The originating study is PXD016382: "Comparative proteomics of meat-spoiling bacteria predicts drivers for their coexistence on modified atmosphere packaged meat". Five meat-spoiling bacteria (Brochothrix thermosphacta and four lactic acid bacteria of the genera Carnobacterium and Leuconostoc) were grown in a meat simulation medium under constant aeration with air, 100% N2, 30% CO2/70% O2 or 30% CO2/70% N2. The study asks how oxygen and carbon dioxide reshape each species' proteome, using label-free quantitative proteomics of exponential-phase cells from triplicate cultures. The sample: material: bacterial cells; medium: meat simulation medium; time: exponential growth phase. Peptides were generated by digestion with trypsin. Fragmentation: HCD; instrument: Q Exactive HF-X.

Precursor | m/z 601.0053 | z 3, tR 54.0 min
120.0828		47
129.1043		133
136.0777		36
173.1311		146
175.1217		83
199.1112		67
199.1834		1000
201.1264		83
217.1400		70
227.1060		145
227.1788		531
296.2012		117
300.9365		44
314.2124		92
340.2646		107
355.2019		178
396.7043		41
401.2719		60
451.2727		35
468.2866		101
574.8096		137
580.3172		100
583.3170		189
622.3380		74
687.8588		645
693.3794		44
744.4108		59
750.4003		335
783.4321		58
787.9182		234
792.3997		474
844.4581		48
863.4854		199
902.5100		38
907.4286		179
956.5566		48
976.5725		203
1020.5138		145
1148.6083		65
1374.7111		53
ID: IISLPEKLDPDEYIR [very strong]
PTMs: none | Chemical formula: C82H133N19O26 | Monoisotopic mass: 1799.9669 Da | Share of listed intensity explained: 76% | Cleavages seen: 11 of 14 | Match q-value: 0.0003 | From protein: DNA primase (dnaG, A0A2X0PY11) | Location: 344-358 | Order not shown by the fragments: P5-E6, P10-D11, Y13-I14
Marked peaks:
120.0828		47 none
129.1043		133 none
136.0777		36 Y immonium
173.1311		146 int(IS-CO)
175.1217		83 y1
199.1112		67 int(PE-CO)
199.1834		1000 a2
201.1264		83 int(IS)
217.1400		70 none
227.1060		145 int(PE)
227.1788		531 b2
296.2012		117 b3-H2O
300.9365		44 none
314.2124		92 b3
340.2646		107 none
355.2019		178 int(PEK)
396.7043		41 y6 2+
401.2719		60 none
451.2727		35 y3
468.2866		101 int(LPEK)
574.8096		137 y9 2+
580.3172		100 y4
583.3170		189 int(PEKLD)
622.3380		74 none
687.8588		645 y11 2+
693.3794		44 none
744.4108		59 none
750.4003		335 none
783.4321		58 none
787.9182		234 y13 2+
792.3997		474 y6
844.4581		48 y14 2+
863.4854		199 none
902.5100		38 none
907.4286		179 y7
956.5566		48 none
976.5725		203 none
1020.5138		145 y8
1148.6083		65 y9
1374.7111		53 y11